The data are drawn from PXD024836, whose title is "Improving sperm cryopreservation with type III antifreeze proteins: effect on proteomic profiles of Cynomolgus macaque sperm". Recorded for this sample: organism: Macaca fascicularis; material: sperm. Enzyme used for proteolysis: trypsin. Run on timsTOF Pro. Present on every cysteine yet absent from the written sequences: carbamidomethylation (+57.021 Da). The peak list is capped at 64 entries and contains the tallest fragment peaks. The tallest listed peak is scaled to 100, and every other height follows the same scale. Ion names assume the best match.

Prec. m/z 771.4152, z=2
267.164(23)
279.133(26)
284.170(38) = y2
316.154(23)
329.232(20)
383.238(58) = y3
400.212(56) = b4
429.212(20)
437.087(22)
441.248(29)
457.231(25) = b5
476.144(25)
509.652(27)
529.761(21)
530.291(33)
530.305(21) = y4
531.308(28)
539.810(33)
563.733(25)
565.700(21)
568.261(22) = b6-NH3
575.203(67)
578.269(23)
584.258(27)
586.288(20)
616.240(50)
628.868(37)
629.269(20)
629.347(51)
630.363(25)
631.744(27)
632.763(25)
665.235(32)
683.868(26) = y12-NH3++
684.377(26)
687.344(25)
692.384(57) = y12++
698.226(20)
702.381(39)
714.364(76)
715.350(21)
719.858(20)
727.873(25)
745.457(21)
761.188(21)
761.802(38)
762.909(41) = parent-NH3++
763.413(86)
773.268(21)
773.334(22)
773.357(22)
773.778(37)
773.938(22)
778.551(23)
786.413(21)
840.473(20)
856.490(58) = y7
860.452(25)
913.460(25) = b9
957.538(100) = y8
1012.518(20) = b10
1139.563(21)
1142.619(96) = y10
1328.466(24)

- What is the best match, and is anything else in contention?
  ASQLGQTNLVFVHK (secure)

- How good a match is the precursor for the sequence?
  The theoretical m/z is 771.4254, which gives an error of -13.2 ppm.

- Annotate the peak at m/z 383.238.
  That peak, m/z 383.238, is y3: the last 3 residues (VHK), charge 1+.

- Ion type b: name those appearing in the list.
  b4, b5, b9 and b10.

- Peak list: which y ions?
  y2, y3, y4, y7, y8, y10 and y12.